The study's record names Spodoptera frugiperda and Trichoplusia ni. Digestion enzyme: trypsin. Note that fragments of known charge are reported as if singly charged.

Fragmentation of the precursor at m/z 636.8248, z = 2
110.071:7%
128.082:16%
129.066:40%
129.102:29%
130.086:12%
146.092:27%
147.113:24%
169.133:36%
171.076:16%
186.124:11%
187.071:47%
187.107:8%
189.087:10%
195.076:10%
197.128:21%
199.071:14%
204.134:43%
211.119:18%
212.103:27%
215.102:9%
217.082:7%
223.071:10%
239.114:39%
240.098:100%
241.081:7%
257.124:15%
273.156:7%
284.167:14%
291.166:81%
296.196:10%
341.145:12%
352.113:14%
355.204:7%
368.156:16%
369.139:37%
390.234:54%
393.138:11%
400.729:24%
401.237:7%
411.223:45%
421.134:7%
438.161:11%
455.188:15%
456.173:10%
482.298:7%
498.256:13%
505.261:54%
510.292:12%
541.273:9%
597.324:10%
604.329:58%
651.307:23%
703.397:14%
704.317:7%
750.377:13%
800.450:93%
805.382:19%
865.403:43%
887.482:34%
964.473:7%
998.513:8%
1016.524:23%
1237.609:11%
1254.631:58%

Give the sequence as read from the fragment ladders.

The uncharged mass of the precursor at m/z 636.8248 (2+) is 1271.635 Da.

y ions read from the C-terminal end; the starting point is water plus a proton (19.018):
y1 147.113: +128.095 = K
y2 204.134: +57.021 = G
y3 291.166: +87.032 = S
y4 390.234: +99.068 = V
y5 505.261: +115.027 = D
y6 604.329: +99.068 = V
y7 703.397: +99.068 = V
y8 800.450: +97.053 = P
y9 887.482: +87.032 = S
y10 1016.524: +129.042 = E
Intact peptide (MH+) less the final y ion: 256.12 = tentatively Q + Q

Combined: [256.12]ESPVVDVSGK. These steps give only the mass of each gap.

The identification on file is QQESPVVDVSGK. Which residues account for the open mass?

The gap of 256.12 is QQ, calculated 256.117.
Calculated mass 1271.636 Da; observed 1271.635 Da.

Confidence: firm
Labelled peaks: 147.11 is y(1); 204.13 is y(2); 291.17 is y(3); 390.23 is y(4); 505.26 is y(5); 604.33 is y(6); 703.40 is y(7); 800.45 is y(8); 400.73 is y(8)²⁺; 887.48 is y(9); 1016.52 is y(10); 257.12 is b(2); 129.10 is y(1)-H2O; 130.09 is y(1)-NH3; 186.12 is y(2)-H2O; 187.11 is y(2)-NH3; 273.16 is y(3)-H2O; 998.51 is y(10)-H2O; 239.11 is b(2)-H2O; 240.10 is b(2)-NH3; 368.16 is b(3)-H2O; 369.14 is b(3)-NH3; 455.19 is b(4)-H2O; 456.17 is b(4)-NH3; 651.31 is b(6)-H2O; 750.38 is b(7)-H2O; 865.40 is b(8)-H2O; 964.47 is b(9)-H2O; 169.13 is internal-PV-CO; 189.09 is internal-ES-CO; 197.13 is internal-PV; 199.07 is internal-ES-H2O; 215.10 is internal-VD; 217.08 is internal-ES; 296.20 is internal-PVV; 411.22 is internal-PVVD; 510.29 is internal-PVVDV; 597.32 is internal-PVVDVS